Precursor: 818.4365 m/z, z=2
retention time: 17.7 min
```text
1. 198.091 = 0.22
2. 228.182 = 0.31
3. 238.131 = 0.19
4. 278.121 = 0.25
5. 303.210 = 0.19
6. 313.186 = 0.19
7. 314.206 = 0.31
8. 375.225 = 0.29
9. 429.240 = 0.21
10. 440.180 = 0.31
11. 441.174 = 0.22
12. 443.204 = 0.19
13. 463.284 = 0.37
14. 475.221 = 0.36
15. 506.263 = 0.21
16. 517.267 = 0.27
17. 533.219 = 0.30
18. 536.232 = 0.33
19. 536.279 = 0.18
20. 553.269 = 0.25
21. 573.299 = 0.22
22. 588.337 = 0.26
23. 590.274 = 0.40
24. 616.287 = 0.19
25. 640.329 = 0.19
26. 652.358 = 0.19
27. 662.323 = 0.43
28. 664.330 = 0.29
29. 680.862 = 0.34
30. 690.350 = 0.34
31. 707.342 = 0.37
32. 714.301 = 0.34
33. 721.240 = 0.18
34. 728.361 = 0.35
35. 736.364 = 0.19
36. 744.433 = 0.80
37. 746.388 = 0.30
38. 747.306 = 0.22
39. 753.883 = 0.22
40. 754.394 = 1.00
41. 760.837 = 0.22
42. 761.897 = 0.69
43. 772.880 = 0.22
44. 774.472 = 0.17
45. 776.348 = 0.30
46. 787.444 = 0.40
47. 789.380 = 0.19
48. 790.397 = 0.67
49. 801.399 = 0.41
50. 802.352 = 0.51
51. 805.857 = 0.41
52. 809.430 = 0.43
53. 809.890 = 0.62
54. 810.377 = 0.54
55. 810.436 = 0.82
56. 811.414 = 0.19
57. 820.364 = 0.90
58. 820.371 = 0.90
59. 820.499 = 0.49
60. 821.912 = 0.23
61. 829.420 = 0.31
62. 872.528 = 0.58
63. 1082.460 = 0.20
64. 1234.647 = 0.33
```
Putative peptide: IYGSDIDKVNEVRK
Assignment confidence: 90%
Other candidates: none
Modified residues: none
Elemental formula: C71H118N20O24
Monoisotopic mass: 1634.8628 Da
Precursor error: -2.6 ppm
Explained intensity: 13%
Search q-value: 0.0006
Order taken from the database: Y2-D5, I6-D7, V9-V12, R13-K14
Peak assignments: 303.210: y2; 536.232: b5; 744.433: y6; 761.897: y13(2+); 809.430: precursor-H2O(2+); 872.528: y7

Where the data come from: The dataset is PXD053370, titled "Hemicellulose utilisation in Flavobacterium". The specimen is from Flavobacterium sp. F52. Sample conditions: strain: DSM2064 (UW101); material: whole cells; medium: minimal A medium with xyloglucan. Digestion was done with trypsin. Mass spectrometer used: Orbitrap Fusion.